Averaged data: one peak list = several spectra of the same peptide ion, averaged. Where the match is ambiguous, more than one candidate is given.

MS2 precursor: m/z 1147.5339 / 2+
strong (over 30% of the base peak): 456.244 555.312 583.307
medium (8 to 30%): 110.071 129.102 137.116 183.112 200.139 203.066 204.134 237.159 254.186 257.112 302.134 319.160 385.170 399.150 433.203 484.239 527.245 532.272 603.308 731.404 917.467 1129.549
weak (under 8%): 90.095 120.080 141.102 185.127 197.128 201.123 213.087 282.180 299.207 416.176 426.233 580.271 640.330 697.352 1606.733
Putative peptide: SDVM[+57.0215]VVGFDGTPDGEKAVNDGK (0.95)
Modifications: carbamidomethylation on M4 | Intensity explained: 34%
Ion assignments:
120.080: imm F
129.102: y1-H2O+
203.066: b2+
204.134: y2+
299.207: internal-KAV
302.134: b3+
319.160: y3+
399.150: internal-PDGE
416.176: y4-NH3+
433.203: y4+
527.245: internal-PDGEK
532.272: y5+
603.308: y6+
731.404: y7+
917.467: y9+
1129.549: y11+
1606.733: y16+

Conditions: Species sampled: Escherichia coli. Spectra were acquired by HCD fragmentation.